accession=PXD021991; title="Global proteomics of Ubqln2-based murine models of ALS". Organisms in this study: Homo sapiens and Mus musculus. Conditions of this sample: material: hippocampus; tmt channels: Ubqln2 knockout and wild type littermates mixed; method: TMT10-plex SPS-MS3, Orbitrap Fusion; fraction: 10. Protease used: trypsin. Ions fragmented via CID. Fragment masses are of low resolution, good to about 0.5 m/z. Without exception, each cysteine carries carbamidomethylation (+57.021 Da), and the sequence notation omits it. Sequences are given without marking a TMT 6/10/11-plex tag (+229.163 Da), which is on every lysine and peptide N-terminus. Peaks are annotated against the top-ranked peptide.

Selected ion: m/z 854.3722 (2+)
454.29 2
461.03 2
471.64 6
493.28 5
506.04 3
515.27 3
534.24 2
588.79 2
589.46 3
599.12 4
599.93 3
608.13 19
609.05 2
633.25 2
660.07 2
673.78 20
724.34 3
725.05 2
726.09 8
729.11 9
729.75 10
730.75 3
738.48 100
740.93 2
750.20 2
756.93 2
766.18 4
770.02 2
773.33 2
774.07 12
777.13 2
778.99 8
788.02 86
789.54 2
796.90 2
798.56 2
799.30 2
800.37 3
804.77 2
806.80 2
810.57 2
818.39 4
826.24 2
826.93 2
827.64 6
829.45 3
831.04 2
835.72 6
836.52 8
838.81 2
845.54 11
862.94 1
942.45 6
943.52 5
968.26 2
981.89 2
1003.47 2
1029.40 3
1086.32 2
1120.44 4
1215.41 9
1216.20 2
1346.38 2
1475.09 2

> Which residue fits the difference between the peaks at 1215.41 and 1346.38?
Taking the difference yields 130.97, in agreement with methionine (M), residue mass 131.04.

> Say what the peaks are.
y4 at 493.28; y7 at 766.18; b4 at 589.46; b7 at 942.45; b8 at 1029.40; b10 at 1215.41; b10++ at 608.13; b11 at 1346.38; b11++ at 673.78; b12++ at 738.48; b13++ at 788.02; b13-H2O++ at 778.99; a6 at 799.30; b12-NH3++ or b12-H2O++ at 729.75; precursor-H2O++ at 845.54

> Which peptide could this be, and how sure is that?
  GSSQHTDSGEMEVD (confidence 99%)

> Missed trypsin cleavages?
Zero missed sites.